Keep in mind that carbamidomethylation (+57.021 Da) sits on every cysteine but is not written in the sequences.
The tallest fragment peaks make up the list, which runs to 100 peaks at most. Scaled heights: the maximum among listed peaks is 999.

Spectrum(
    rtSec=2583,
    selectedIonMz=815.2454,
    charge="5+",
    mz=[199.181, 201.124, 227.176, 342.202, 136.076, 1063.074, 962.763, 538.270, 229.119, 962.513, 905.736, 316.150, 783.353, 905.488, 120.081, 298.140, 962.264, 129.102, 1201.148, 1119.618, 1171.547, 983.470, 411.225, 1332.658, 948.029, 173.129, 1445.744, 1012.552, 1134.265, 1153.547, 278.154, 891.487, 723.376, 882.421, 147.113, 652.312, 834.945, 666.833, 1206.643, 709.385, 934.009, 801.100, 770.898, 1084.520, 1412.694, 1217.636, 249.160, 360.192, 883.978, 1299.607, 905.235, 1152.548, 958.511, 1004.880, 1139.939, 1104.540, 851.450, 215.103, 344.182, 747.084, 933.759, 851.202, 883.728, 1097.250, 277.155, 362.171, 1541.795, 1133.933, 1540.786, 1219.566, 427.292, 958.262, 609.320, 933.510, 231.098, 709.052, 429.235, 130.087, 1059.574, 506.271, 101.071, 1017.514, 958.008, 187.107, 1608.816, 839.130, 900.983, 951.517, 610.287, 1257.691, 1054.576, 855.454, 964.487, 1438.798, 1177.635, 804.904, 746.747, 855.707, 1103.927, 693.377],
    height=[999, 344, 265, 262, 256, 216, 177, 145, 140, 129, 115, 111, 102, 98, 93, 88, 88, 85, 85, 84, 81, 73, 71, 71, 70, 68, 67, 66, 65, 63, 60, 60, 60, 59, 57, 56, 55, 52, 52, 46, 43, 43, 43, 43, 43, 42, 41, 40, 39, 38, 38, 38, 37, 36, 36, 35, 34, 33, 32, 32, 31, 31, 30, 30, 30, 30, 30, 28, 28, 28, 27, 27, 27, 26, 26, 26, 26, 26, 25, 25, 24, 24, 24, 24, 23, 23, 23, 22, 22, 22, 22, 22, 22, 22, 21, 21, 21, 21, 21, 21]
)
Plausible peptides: {"LIDLSIQNYHTFLIYITELLKKLQSTTVMNPYMK": "confident"}
Chemical formula: C189H303N43O52S2
Share of listed intensity explained: 72%
Bond coverage: 28 of 33
Source protein: Apolipoprotein B-100 (APOB, P04114)
Protein's organism: Homo sapiens
Precursor neutral mass: 4071.191 Da
Marked peaks: [(199.181, "a2+"), (201.124, "LS internal"), (227.176, "b2+"), (342.202, "b3+"), (136.076, "imm Y"), (1063.074, "y18++"), (538.270, "y4+"), (229.119, "ID internal"), (316.150, "DLS internal"), (783.353, "y6+"), (120.081, "imm F"), (298.140, "DLS-H2O internal"), (129.102, "y1-H2O+"), (1201.148, "y20++"), (1119.618, "y19++"), (1171.547, "y10+"), (983.470, "y8+"), (948.029, "y16++"), (173.129, "LS-CO internal"), (1445.744, "b12+"), (1012.552, "y17++"), (1153.547, "y10-H2O+"), (278.154, "y2+"), (891.487, "y15++"), (723.376, "b12++"), (882.421, "y7+"), (147.113, "y1+"), (652.312, "y5+"), (834.945, "y14++"), (1206.643, "y30+++"), (709.385, "y18+++ isotope"), (801.100, "y20+++"), (770.898, "y13++"), (1084.520, "y9+"), (1412.694, "y12+"), (249.160, "IY-CO internal"), (1299.607, "y11+"), (1004.880, "y25+++"), (1139.939, "y28+++"), (344.182, "ITE internal"), (747.084, "y19+++ isotope"), (1097.250, "y27+++"), (277.155, "IY internal"), (1541.795, "b13-NH3+"), (1540.786, "y13+"), (231.098, "TE internal"), (709.052, "y18+++"), (429.235, "IDLS internal"), (130.087, "y1-NH3+"), (101.071, "imm Q"), (1257.691, "y21++"), (1177.635, "y29+++"), (746.747, "y19+++")]

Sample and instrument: The analysed material came from Homo sapiens. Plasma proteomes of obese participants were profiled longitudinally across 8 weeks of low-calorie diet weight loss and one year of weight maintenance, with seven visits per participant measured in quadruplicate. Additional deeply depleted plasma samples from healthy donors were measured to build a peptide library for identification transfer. Recorded for this sample: material: blood plasma; clinical group: obesity; extract: undepleted plasma digest. Protease used: trypsin. The spectra were recorded with HCD fragmentation.